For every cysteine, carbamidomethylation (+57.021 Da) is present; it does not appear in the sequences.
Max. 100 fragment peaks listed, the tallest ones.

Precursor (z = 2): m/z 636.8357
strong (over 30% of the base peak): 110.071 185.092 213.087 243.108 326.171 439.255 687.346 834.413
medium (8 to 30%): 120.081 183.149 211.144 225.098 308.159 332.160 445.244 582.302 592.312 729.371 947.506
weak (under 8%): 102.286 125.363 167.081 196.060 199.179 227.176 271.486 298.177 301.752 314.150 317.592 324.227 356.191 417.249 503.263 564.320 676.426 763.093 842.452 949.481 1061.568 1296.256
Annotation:
mz,ion
243.108,y2
356.191,y3
503.263,y4
687.346,y6
834.413,y7
947.506,y8
213.087,b2
326.171,b3
439.255,b4
225.098,y2-H2O
308.159,b3-H2O
185.092,a2
298.177,a3
183.149,internal PI-CO
199.179,internal IL-CO
211.144,internal PI
227.176,internal IL
314.150,internal FPS-H2O
324.227,internal PIL
332.160,internal FPS
445.244,internal LFPS
582.302,internal PSFIH
110.071,imm(H)
120.081,imm(F)
Call: DPILFPSFIHS
Confidence: 99%
Modified residues: none
Chemical formula: C62H89N13O16
Monoisotopic mass: 1271.6550 Da
Precursor mass error: +1.4 ppm
Cleavages seen: 7 of 10
Residues the ladder does not order: D1-P2, P6-S7, H10-S11

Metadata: Species: Homo sapiens. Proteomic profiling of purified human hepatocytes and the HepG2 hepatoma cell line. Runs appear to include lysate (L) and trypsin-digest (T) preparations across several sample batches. Conditions of this sample: method: Q Exactive, LC-MS/MS. Fragmentation used: HCD.